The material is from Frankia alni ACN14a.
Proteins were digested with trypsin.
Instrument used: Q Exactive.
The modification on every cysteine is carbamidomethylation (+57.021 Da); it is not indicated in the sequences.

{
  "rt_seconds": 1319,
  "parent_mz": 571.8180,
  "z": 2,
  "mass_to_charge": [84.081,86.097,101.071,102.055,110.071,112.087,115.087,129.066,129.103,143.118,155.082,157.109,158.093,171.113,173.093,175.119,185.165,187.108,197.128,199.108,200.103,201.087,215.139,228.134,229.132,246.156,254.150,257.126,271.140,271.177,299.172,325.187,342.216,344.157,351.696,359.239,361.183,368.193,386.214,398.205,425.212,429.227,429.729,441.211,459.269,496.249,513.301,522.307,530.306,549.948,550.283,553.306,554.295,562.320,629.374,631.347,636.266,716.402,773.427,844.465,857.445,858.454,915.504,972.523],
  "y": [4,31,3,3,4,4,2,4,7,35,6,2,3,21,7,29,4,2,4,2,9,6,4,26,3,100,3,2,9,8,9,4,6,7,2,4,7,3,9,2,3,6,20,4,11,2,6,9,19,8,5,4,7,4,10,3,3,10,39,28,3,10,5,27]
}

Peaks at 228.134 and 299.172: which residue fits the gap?
Difference 71.038, in line with alanine (A) (residue mass 71.037).

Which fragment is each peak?
ion	m/z
imm Q	101.071
imm R-NH3	112.087
int. GA	129.066
a2	143.118
y1-H2O	157.109
y1-NH3	158.093
b2	171.113
y1	175.119
int. SV	187.108
int. GAA	200.103
b3	228.134
int. AGQ	257.126
a4	271.177
b4	299.172
y4	459.269
b7-H2O	496.249
y5	530.306
y6	629.374
y7	716.402
y8	773.427
y9	844.465
y10	915.504
y11	972.523

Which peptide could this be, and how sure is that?
#1 AVGAAGSVAGQVR, probability 0.99

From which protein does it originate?
Proteasome accessory factor C (FRAAL2881, Q0RLS9), residues 121 to 133.

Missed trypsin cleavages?
No site was missed.

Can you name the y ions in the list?
y1, y4, y5, y6, y7, y8, y9, y10 and y11.

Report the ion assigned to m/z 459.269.
m/z 459.269 is identified as y4, representing the last 4 residues (GQVR), charge 1+.